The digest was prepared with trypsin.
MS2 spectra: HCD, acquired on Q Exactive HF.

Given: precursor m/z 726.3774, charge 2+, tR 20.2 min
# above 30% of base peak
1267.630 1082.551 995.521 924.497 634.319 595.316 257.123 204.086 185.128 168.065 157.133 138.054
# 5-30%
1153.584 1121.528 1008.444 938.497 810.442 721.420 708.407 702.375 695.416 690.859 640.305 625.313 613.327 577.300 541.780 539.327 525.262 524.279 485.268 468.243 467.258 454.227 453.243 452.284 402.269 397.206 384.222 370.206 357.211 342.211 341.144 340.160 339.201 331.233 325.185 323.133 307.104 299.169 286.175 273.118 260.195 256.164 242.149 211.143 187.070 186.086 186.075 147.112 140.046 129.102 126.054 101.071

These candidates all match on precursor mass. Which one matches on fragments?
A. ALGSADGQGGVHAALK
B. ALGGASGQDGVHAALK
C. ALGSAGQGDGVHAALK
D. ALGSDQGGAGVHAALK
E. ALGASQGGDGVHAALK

Candidate B.

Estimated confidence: 90%
Annotation: 101.07 -> immonium Q, 129.10 -> y1-18, 147.11 -> y1, 157.13 -> a2, 185.13 -> b2, 186.09 -> internal GQ, 242.15 -> b3, 256.16 -> internal AAL, 260.20 -> y2, 273.12 -> internal SGQ, 299.17 -> b4, 331.23 -> y3, 342.21 -> a5, 370.21 -> b5, 402.27 -> y4, 539.33 -> y5, 541.78 -> y11(2+), 577.30 -> y12(2+), 625.31 -> y14-18(2+), 634.32 -> y14(2+), 690.86 -> y15(2+), 695.42 -> y7, 810.44 -> y8, 938.50 -> y9, 995.52 -> y10, 1082.55 -> y11, 1121.53 -> b13, 1153.58 -> y12, 1267.63 -> y14